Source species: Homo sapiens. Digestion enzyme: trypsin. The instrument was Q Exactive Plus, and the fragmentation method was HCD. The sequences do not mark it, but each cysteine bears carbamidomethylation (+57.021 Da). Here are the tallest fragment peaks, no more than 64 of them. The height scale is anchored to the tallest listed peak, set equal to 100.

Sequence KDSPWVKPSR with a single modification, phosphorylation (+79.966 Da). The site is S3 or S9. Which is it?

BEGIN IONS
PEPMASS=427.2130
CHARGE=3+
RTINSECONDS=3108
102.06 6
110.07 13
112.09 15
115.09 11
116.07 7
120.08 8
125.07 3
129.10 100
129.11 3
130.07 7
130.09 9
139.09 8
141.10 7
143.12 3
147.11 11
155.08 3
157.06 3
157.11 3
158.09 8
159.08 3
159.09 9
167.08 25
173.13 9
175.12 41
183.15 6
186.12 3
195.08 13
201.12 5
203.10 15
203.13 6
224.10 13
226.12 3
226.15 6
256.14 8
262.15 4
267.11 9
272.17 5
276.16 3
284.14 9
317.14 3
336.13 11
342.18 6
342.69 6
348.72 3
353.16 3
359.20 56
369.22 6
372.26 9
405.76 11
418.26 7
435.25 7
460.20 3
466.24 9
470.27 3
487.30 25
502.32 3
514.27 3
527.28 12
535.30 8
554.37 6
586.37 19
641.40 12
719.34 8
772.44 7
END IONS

The modified site is S3, giving KDS[Phospho]PWVKPSR. A modification at S3 accounts for y3 at 359.20, y4 at 487.30 and y5 at 586.37, whereas one at S9 does not.

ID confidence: high
Annotation: 175.12 = y1, 262.15 = y2, 359.20 = y3, 487.30 = y4, 586.37 = y5, 772.44 = y6, 435.25 = y7++, 157.11 = y1-H2O, 158.09 = y1-NH3, 342.18 = y3-NH3, 470.27 = y4-NH3, 527.28 = y9-H3PO4++, 226.12 = b2-H2O, 112.09 = imm. R-NH3, 129.11 = imm. R, 159.09 = imm. W